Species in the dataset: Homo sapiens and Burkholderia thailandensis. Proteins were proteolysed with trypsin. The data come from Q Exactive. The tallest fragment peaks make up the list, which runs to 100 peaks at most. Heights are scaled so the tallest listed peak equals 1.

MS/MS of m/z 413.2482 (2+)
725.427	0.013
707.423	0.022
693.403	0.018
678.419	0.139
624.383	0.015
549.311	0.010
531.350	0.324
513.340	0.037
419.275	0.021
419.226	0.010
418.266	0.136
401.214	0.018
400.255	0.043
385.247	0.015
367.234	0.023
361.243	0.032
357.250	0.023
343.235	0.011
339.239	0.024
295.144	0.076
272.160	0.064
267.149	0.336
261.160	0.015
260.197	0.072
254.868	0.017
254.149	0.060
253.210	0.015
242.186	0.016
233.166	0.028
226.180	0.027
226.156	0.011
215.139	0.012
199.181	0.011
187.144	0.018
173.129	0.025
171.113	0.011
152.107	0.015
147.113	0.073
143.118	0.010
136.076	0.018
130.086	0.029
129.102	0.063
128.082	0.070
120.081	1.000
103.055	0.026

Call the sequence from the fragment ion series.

The precursor at m/z 413.2482 with charge 2+ has a neutral mass of 824.482 Da.

y ladder from the C-terminus, baseline water + proton = 19.018:
y1 147.113: +128.095 = K
y2 260.197: +113.084 = L/I
y3 361.243: +101.046 = T
y4 418.266: +57.023 = G
y5 531.350: +113.084 = L/I
y6 678.419: +147.069 = F
The last y ion falls 147.07 short of MH+, which corresponds to F

Record: peptide FFIGTLK, matched; mass 824.480 Da, calculated. These steps cannot tell L from I.

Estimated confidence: 0.99
Ions assigned: 120.081 (imm F) | 267.149 (a_2) | 531.350 (y_5) | 678.419 (y_6) | 418.266 (y_4) | 295.144 (b_2) | 147.113 (y_1) | 260.197 (y_2) | 272.160 (internal-IGT) | 129.102 (y_1-H2O) | 254.149 (internal-IGT-H2O) | 400.255 (y_4-H2O) | 513.340 (y_5-H2O) | 361.243 (y_3) | 130.086 (y_1-NH3) | 233.166 (internal-FI-CO) | 187.144 (internal-TL-CO) | 242.186 (y_2-H2O) | 385.247 (internal-IGTL) | 261.160 (internal-FI) | 215.139 (internal-TL) | 171.113 (internal-IG) | 343.235 (y_3-H2O) | 143.118 (internal-IG-CO) | 419.226 (internal-FIGT)